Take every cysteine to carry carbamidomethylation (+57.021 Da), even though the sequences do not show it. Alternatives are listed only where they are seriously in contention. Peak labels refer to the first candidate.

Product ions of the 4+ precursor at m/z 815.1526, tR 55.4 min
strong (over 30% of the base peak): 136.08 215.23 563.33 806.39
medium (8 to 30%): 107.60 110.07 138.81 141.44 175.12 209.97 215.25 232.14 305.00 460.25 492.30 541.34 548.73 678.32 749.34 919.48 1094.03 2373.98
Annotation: 175.12 y1 +R, 232.14 y2 +G, 460.25 y4 +VE, 678.32 y6 +SM, 806.39 y8 +GA, 919.48 y9 +L, 492.30 b5, 563.33 b6 +A, 110.07 imm. H, 136.08 imm. Y
Peptide call: LGAHLAPGTTVMHEGFVNYNAGTLGASMVEGR
Posterior probability: 90%
Modified residues: none; Molecular formula: C141H221N41O44S2; Precursor mass error: +1.7 ppm; Cleavages seen: 8 of 31; Protein: 2,3,4,5-tetrahydropyridine-2,6-dicarboxylate N-succinyltransferase (dapD, P9WP21); Taxon: Mycobacterium tuberculosis; Neutral mass: 3256.581 Da

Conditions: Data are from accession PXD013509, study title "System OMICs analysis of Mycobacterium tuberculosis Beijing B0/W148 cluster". The sample comes from Mycobacterium tuberculosis. Digestion: trypsin. What were the spectra measured on? Q Exactive.